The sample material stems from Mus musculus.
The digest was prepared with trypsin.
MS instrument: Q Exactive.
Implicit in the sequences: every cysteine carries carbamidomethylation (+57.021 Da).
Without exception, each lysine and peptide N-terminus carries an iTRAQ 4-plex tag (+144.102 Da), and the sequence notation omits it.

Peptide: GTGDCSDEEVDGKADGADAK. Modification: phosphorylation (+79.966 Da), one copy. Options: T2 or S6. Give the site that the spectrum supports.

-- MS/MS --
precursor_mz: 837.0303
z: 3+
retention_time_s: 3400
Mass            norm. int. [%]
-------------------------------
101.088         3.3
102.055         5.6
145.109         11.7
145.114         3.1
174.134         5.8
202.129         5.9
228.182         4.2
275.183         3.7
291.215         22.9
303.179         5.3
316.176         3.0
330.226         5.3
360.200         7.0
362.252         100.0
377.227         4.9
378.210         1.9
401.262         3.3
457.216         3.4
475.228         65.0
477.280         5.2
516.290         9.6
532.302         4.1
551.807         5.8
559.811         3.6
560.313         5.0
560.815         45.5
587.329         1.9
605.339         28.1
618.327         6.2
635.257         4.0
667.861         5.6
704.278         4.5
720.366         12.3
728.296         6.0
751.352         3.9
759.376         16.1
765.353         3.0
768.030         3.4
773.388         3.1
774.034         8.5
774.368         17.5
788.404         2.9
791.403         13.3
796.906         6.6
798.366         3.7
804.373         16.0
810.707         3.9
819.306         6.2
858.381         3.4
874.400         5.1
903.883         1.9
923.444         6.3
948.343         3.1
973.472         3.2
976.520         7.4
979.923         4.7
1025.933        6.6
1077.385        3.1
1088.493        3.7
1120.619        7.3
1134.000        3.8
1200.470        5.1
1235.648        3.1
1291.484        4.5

b2 at 303.179, b3 at 360.200 and b4 at 475.228 can be explained by S6 but not by T2. S6 is the site: GTGDCS[+79.9663]DEEVDGKADGADAK.

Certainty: 0.99
Fragment matches: imm. E 102.055 | tag ion 145.109 | a1 174.134 | b1 202.129 | a2 275.183 | y1 291.215 | b2 303.179 | internal-GK 330.226 | b3 360.200 | y2 362.252 | internal-GKA 401.262 | b4-18 457.216 | b4 475.228 | y3 477.280 | internal-DGKA 516.290 | y8^2 532.302 | y9-18^2 551.807 | y9^2 560.815 | y5-18 587.329 | y5 605.339 | y10^2 618.327 | b5 635.257 | y11^2 667.861 | b6-98 704.278 | y6 720.366 | y7-18 773.388 | y7-17 774.368 | y7 791.403 | y13^2 796.906 | p-98^3 804.373 | b7-98 819.306 | b15-98^2 903.883 | b8-98 948.343 | b9-98 1077.385 | y9 1120.619 | y10 1235.648 | b11-98 1291.484